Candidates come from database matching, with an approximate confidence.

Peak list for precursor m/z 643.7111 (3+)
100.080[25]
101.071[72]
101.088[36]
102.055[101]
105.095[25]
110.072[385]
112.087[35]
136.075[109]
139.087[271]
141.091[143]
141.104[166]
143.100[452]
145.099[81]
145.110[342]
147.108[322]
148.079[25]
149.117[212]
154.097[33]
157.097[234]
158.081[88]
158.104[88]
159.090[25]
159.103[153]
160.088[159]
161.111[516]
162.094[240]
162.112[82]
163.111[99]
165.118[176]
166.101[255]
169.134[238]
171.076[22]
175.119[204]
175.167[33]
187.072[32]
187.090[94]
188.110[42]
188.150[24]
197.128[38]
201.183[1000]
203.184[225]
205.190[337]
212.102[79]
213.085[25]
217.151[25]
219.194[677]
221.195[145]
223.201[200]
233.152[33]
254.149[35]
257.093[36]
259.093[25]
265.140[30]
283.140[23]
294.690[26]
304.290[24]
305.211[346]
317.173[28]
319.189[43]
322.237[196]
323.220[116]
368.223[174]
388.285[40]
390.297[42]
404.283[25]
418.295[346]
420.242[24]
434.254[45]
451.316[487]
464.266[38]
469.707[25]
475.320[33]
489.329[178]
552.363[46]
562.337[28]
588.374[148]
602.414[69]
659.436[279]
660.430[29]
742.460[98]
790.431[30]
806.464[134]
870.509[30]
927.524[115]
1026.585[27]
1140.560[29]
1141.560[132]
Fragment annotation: 451.32 -> y1; 110.07 -> Imm-H; 305.21 -> cleaved tag; 418.30 -> b1; 659.44 -> b4; 489.33 -> b2; 588.37 -> y2; 806.46 -> b5; 927.52 -> y6; 602.41 -> b3; 390.30 -> a1; 464.27 -> y6^2; 870.51 -> y5; 1026.59 -> y7; 294.69 -> y2^2
Assignment: (+304.21)-IALGM(+15.99)PVGPNAHK(+304.21), confident, 99%
Chemical formula: C72[13C]14H145N23[15N]2O22S | Monoisotopic mass: 1928.1127 Da | Precursor mass error: -0.6 ppm | Bond coverage: 10 of 12 | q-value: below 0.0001 | Protein match: Splicing factor 3b, subunit 2 (A0A3Q1GWK7) | Position in protein: 612-624 | Observed mass: 1928.111 Da | Residues the ladder does not order: P9-A11

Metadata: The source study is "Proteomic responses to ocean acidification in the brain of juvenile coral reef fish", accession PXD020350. The analysed material came from Acanthochromis polyacanthus. Sample details: material: whole brain; time: juvenile, 5 weeks old; extract: protein, tryptic peptides, SCX fractionated; mixed channels: control and elevated CO2 (short-term, long-term, inter-generational) for sensitive and tolerant parental phenotypes. Protein cleavage by trypsin. The experiment used Q Exactive HF as its mass spectrometer.